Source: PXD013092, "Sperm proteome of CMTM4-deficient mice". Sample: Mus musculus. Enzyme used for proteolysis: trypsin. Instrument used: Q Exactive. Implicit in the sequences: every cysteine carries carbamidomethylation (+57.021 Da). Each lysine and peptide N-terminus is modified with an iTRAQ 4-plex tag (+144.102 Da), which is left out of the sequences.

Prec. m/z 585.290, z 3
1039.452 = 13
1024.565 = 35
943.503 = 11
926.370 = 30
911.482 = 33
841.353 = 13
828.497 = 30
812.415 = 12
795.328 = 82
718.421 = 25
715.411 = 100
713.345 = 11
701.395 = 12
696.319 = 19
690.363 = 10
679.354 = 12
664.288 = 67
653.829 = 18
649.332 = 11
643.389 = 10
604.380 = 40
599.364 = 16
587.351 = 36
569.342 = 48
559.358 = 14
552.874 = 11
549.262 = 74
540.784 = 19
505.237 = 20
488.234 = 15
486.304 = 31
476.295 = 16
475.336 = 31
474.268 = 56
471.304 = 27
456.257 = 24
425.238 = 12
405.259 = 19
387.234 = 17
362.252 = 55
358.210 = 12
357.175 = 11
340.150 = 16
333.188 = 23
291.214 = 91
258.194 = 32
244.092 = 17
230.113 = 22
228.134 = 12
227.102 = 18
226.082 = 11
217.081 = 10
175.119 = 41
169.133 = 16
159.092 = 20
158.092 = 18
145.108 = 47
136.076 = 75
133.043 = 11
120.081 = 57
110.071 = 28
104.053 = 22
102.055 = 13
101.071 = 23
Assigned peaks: 175.12 = y_1, 333.19 = y_3, 549.26 = y_5, 664.29 = y_6, 795.33 = y_7, 926.37 = y_8, 1039.45 = y_9, 258.19 = b_1, 387.23 = b_2, 474.27 = b_3, 587.35 = b_4, 715.41 = b_5, 828.50 = b_6, 158.09 = y_1-NH3, 456.26 = b_3-H2O, 569.34 = b_4-H2O, 559.36 = a_4, 217.08 = int ES, 101.07 = Imm-Q, 102.06 = Imm-E, 104.05 = Imm-M, 145.11 = intact tag
Top hit: IESIQLMMDSETGR
Estimated confidence: 99%
Modified residues: only the fixed ones
Share of listed intensity explained: 46%
Bond coverage: 11 of 13
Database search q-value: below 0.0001
Source protein: RNA-binding protein 39 (Rbm39, Q8VH51)
Location: 276-289
Precursor neutral mass: 1752.848 Da